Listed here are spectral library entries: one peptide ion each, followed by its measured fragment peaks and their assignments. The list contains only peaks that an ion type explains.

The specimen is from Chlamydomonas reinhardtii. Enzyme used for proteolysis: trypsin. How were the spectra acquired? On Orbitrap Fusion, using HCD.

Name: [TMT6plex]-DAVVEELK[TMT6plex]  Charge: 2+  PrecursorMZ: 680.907
230.171	920	tag ion
345.196	563	b1
376.276	825	y1
388.238	147	a2
416.233	743	b2
487.306	196	a3
489.362	583	y2
515.302	830	b3
614.369	610	b4
618.409	500	y3
671.906	361	precursor-H2O^2
715.419	115	a5
743.419	530	b5
747.447	707	y4
846.514	999	y5
872.460	760	b6
945.585	391	y6
985.543	459	b7
1016.614	534	y7
Certainty: 0.99

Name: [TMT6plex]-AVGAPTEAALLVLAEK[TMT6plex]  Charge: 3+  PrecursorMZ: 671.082
102.055	50	immonium E
185.165	61	internal LV-CO
213.159	57	internal LV
230.171	125	tag ion
310.141	49	internal PTE-H2O
328.153	69	internal PTE
376.276	571	y1
487.311	72	y2-H2O
505.319	611	y2
528.338	298	b4
576.356	999	y3
689.440	735	y4
726.441	74	b6
788.512	439	y5
855.482	145	b7
901.586	186	y6
926.513	155	b8
997.553	580	b9
1110.628	179	b10
Certainty: 0.99

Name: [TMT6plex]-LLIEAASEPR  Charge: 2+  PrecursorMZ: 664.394
158.092	25	y1-NH3
175.119	112	y1
230.171	240	tag ion
255.145	230	y2-NH3
272.172	999	y2
315.260	127	a1
343.255	253	b1
428.345	22	a2
456.339	247	b2
488.246	19	y4
541.426	19	a3
559.284	34	y5
569.424	165	b3
630.322	168	y6
655.391	62	precursor-H2O^2
670.474	19	a4
698.467	248	b4
759.366	161	y7
769.503	193	b5
840.540	186	b6
872.449	202	y8
909.570	67	b7-H2O
927.573	194	b7
985.533	341	y9
1028.620	73	a8
1038.607	207	b8-H2O
1056.616	427	b8
Certainty: 0.99

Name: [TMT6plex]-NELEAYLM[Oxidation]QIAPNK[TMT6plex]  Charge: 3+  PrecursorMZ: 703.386
136.076	232	immonium Y
230.170	161	tag ion
261.127	68	internal LM[Oxidation]
276.101	147	internal M[Oxidation]Q
294.189	181	y3^2
376.276	554	y1
389.185	90	internal LM[Oxidation]Q
490.318	139	y2
587.372	999	y3
658.410	699	y4
715.386	228	b4
771.494	114	y5
786.422	538	b5
949.485	682	b6
1062.572	441	b7
1209.610	166	b8
1337.659	73	b9
Certainty: 0.99